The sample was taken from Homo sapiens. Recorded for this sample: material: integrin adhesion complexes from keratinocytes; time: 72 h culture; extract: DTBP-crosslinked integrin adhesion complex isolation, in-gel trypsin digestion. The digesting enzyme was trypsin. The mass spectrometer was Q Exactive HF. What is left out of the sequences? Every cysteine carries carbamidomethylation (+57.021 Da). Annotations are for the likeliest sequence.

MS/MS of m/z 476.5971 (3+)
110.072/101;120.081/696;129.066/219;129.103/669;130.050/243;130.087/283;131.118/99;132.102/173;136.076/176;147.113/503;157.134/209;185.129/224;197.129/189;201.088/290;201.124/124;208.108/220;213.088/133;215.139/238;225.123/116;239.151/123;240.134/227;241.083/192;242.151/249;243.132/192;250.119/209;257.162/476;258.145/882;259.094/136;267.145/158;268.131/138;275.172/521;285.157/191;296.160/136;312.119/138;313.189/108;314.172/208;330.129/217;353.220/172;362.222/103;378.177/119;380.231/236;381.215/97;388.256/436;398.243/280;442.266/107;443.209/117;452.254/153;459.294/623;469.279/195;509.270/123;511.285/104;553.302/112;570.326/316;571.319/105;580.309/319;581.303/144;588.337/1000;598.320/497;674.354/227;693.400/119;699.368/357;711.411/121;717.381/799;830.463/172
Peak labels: y1 +K (147.113); y2 +Q (275.172); y3 +L (388.256); y4 +A (459.294); y5 +E (588.337); y6 +E (717.381); y7 +L (830.463); b2 +[+42.0106]-NK (285.157); b3 +L (398.243); b4 +A (469.279); b5 +E (598.320); b6 +L (711.411); y1-H2O (129.103); y1-NH3 (130.087); y2-NH3 (258.145); y4-NH3 (442.266); y5-H2O (570.326); y6-H2O (699.368); b2-H2O (267.145); b2-NH3 (268.131); b3-H2O (380.231); b3-NH3 (381.215); b4-NH3 (452.254); b5-H2O (580.309); b6-H2O (693.400); a1 (129.066); a2 (257.162); internal-LA-CO (157.134); internal-LA (185.129); internal-AE (201.088); internal-EE-H2O (241.083); internal-LQ (242.151); internal-EE (259.094); internal-LAE-H2O (296.160); internal-EEA-H2O (312.119); internal-ALQ (313.189); internal-LAE (314.172); internal-EEA (330.129)
Candidate peptides:
  [+42.0106]-NKLAELEEALQK, good
Modifications: acetylation on the N-terminus
Calculated mass: 1426.7668 Da
Mass error: +1.9 ppm
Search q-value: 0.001
Source protein: Keratin, type II cytoskeletal 5 (KRT5, P13647)
Organism: Homo sapiens
Residues the ladder does not order: N1-K2